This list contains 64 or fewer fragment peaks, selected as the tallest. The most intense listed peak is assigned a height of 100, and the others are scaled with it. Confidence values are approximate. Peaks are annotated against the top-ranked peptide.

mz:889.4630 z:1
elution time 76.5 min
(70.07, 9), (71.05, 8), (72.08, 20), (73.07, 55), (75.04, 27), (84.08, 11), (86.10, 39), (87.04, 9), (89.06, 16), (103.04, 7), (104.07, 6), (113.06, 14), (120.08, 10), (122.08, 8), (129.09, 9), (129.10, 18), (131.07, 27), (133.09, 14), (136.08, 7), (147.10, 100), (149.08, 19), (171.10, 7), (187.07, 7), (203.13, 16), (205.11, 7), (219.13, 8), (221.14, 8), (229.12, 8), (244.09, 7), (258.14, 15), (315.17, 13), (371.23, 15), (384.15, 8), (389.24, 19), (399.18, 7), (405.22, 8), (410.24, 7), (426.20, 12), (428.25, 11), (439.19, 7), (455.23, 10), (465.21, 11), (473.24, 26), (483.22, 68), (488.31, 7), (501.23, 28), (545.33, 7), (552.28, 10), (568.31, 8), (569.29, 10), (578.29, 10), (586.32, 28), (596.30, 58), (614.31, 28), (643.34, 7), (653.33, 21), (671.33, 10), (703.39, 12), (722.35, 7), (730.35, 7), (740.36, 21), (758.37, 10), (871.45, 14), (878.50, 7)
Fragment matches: 219.13 [y2 +SL] | 389.24 [y4 +LG] | 488.31 [y5 +V] | 545.33 [y6 +G] | 703.39 [y8 +GT] | 187.07 [b2 +GE] | 244.09 [b3 +G] | 501.23 [b6 +TGV] | 614.31 [b7 +L] | 671.33 [b8 +G] | 758.37 [b9 +S] | 258.14 [y3-H2O] | 371.23 [y4-H2O] | 384.15 [b5-H2O] | 483.22 [b6-H2O] | 596.30 [b7-H2O] | 653.33 [b8-H2O] | 740.36 [b9-H2O] | 473.24 [a6] | 586.32 [a7] | 643.34 [a8] | 871.45 [precursor-H2O] | 315.17 [int(GTGV)] | 72.08 [immonium V] | 86.10 [immonium L/I]
Top hit: GEGTGVLGSL, 99%
Mods: none
Formula: C37H64N10O15
Theoretical neutral mass: 888.4553 Da
Cleavages seen: 8 of 9
Source protein: Extended synaptotagmin-1 (ESYT1, Q9BSJ8)
Stretches of unproven order: G1-E2

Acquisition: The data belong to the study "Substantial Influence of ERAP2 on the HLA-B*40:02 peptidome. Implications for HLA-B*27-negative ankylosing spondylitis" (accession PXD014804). The analysed material came from Homo sapiens. Conditions of this sample: strain: HMy2.C1R transfected with HLA-B*40:02; material: B lymphoblastoid cells; extract: HLA class I-bound peptides (W6/32 immunoaffinity, acid elution). The peptides were measured without protease digestion. Mass spectrometer Q Exactive, fragmentation HCD.